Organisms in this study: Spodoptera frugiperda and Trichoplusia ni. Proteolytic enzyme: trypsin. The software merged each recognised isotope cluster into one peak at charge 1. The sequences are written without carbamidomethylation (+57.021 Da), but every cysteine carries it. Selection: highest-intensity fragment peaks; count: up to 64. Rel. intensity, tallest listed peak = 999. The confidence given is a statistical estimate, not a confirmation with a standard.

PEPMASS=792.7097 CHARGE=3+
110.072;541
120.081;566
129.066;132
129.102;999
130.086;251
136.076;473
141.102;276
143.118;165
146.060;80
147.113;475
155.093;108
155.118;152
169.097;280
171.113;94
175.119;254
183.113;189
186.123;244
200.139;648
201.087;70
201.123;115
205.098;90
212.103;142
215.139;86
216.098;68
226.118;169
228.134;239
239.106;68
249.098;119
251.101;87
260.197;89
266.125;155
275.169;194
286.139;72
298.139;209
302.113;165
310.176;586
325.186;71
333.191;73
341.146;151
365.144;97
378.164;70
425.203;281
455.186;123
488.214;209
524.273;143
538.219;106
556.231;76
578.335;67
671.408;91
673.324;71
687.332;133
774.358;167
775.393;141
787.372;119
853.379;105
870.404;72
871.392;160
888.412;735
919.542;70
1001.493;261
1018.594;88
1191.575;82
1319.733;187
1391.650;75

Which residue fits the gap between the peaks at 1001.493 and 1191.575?
The step is 190.082; tryptophan (W) with oxidation to kynurenine has residue mass 190.074 and matches it.

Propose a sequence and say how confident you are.
FGKPNENTPAEW(kyn)LNSYVDYK
ID confidence: strong, 90%
Runners-up: none

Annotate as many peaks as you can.
147.113  y1
310.176  y2
425.203  y3
524.273  y4
687.332  y5
774.358  y6
1001.493  y8
1191.575  y9
1391.650  y11
205.098  b2
333.191  b3
673.324  b6
787.372  b7
888.412  b8
129.102  y1-H2O
130.086  y1-NH3
870.404  b8-H2O
871.392  b8-NH3
298.139  int PAE
341.146  int PNE
365.144  int NSY
378.164  int YVD
455.186  int PNEN
488.214  int PAEW(kyn)
556.231  int PNENT
120.081  immonium F
136.076  immonium Y